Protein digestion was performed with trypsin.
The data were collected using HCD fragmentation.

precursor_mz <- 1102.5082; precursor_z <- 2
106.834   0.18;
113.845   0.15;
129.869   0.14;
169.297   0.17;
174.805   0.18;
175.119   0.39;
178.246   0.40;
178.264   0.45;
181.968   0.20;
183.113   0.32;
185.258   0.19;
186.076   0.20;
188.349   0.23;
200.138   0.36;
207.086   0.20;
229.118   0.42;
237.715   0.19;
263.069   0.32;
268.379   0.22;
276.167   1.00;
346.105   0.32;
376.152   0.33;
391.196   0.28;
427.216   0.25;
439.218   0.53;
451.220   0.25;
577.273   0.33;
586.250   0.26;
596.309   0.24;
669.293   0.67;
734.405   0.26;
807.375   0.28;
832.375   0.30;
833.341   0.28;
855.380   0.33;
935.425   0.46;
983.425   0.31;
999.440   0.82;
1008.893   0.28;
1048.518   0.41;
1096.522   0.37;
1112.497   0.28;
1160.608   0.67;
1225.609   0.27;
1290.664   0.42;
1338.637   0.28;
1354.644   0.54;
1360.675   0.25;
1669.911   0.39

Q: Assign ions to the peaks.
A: 175.119 is y1, 183.113 is a2, 276.167 is y2, 376.152 is int(LDM[Oxidation]), 391.196 is y3, 439.218 is b4, 577.273 is y4, 586.250 is b5, 669.293 is b6-H2O, 807.375 is y6-CH4SO, 833.341 is b7-NH3, 999.440 is y7, 1048.518 is y8-CH4SO, 1225.609 is y9, 1354.644 is y10

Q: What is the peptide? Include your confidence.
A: [Gln->pyro-Glu]-QVLDM[Oxidation]TYELIQFM[Oxidation]WDTR, probability 99%

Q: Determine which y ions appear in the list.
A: y1, y2, y3, y4, y7, y9 and y10.

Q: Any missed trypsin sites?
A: No.

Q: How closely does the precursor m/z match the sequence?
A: The calculated m/z equals 1102.5056; accordingly, the error equals +2.4 ppm.